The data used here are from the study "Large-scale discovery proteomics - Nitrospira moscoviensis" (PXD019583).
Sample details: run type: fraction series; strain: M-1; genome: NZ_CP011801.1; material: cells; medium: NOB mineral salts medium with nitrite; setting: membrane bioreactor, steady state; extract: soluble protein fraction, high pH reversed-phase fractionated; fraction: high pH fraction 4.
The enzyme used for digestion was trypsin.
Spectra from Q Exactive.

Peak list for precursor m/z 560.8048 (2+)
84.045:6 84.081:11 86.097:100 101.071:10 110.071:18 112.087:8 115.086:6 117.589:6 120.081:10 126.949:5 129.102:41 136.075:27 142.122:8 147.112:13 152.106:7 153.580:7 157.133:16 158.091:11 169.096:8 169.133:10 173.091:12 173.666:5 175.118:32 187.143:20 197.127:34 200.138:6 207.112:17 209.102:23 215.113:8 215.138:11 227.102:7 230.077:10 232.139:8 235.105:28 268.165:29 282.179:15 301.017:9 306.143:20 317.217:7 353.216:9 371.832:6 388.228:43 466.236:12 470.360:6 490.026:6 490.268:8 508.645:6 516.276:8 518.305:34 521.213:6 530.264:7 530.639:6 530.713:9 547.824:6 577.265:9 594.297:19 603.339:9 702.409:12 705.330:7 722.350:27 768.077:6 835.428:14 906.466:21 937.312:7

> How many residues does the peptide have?
Its length is 10 residues.

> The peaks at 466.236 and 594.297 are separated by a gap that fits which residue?
Difference 128.061, in line with glutamine (Q) (residue mass 128.059).

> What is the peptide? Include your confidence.
LTALQQYAGR (confident, 99%)

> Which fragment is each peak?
[(175.118, "y1"), (232.139, "y2"), (466.236, "y4"), (594.297, "y5"), (722.350, "y6"), (835.428, "y7"), (906.466, "y8"), (215.138, "b2"), (158.091, "y1-NH3"), (215.113, "y2-NH3"), (577.265, "y5-NH3"), (705.330, "y6-NH3"), (197.127, "b2-H2O"), (268.165, "b3-H2O"), (187.143, "a2"), (173.091, "internal-TA"), (207.112, "internal-YA-CO"), (235.105, "internal-YA"), (84.045, "immonium Q-NH3"), (86.097, "immonium L/I"), (101.071, "immonium Q"), (112.087, "immonium R-NH3"), (136.075, "immonium Y")]

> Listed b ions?
b2.

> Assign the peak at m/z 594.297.
The peak at m/z 594.297 belongs to y5, i.e. the last 5 residues (QYAGR), charge 1+.

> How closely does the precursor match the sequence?
m/z calculated: 560.8091. Resulting error: -7.7 ppm.